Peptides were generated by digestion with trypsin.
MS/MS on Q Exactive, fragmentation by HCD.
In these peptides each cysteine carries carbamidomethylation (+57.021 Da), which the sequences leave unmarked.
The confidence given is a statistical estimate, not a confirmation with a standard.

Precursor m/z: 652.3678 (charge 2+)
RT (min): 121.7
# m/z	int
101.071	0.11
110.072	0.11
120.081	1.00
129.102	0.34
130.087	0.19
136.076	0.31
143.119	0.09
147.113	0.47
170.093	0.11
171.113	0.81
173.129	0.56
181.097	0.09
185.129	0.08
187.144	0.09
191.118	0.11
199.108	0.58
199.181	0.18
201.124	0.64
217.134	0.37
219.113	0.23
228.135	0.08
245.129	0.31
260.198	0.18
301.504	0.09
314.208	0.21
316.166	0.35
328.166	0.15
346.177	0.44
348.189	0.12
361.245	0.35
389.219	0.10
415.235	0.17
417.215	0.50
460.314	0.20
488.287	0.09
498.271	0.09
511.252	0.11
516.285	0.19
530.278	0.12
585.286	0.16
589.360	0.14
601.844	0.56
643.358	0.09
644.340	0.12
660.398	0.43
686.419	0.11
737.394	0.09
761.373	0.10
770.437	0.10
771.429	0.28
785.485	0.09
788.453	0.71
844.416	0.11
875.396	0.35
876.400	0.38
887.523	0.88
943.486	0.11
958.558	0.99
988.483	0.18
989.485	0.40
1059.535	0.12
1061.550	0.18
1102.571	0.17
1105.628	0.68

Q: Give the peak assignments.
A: {"101.071": "Q immonium", "120.081": "F immonium", "129.102": "y1-H2O", "130.087": "y1-NH3", "147.113": "y1", "171.113": "a2", "173.129": "VT-CO internal", "181.097": "b2-H2O", "191.118": "FA-CO internal", "199.108": "b2", "201.124": "VT internal", "217.134": "PF-CO internal", "219.113": "FA internal", "228.135": "VQ internal", "245.129": "PF internal", "260.198": "y2", "314.208": "VTL internal", "316.166": "PFA internal", "328.166": "b3-H2O", "346.177": "b3", "361.245": "y3", "389.219": "a4", "415.235": "PFAV internal", "417.215": "b4", "460.314": "y4", "488.287": "a5", "498.271": "b5-H2O", "516.285": "b5", "589.360": "y5", "601.844": "y11²⁺", "643.358": "precursor-H2O²⁺", "644.340": "b6", "660.398": "y6", "770.437": "y7-H2O", "771.429": "y7-NH3", "788.453": "y7", "844.416": "b8", "887.523": "y8", "943.486": "b9", "958.558": "y9", "1105.628": "y10"}

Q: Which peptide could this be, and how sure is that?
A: TPFAVQAEVTLK - 99%

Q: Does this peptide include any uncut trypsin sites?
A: Zero missed sites.